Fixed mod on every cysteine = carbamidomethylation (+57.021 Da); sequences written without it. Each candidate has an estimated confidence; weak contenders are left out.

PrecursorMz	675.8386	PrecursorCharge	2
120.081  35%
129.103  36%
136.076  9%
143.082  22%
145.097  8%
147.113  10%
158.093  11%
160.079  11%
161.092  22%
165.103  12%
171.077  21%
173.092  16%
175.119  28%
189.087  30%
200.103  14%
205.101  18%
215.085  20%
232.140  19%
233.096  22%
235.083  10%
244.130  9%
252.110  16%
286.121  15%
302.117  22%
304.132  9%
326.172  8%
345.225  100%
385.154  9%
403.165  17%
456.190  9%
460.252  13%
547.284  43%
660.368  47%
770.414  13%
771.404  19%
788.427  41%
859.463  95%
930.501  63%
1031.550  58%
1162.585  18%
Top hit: STMTAAQISDLGR
Probability: 99%
Also possible: none
PTMs: none
Molecular formula: C54H95N17O21S
Calculated mass: 1349.6609 Da
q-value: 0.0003
Protein's organism: Treponema denticola
Precursor neutral mass: 1349.663 Da
Order taken from the database: S1-T2
Matched peaks:
ion	m/z
y1	175.119
y2	232.140
y3	345.225
y4	460.252
y5	547.284
y6	660.368
y7	788.427
y8	859.463
y9	930.501
y10	1031.550
y11	1162.585
b2	189.087
y1-NH3	158.093
y7-H2O	770.414
y7-NH3	771.404
b2-H2O	171.077
b3-H2O	302.117
b4-H2O	403.165
a2	161.092
int(AA)	143.082
int(TA-CO)	145.097
int(TA)	173.092
int(AQ)	200.103
int(TM-CO)	205.101
int(TM-H2O)	215.085
int(TM)	233.096
int(TAA)	244.130
int(MTA-H2O)	286.121
int(MTA)	304.132

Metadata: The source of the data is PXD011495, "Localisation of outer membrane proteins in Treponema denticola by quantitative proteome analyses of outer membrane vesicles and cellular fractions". Sample origin: Treponema denticola ATCC 35405. The peptides result from digestion with trypsin. Fragmentation: HCD; instrument: Q Exactive.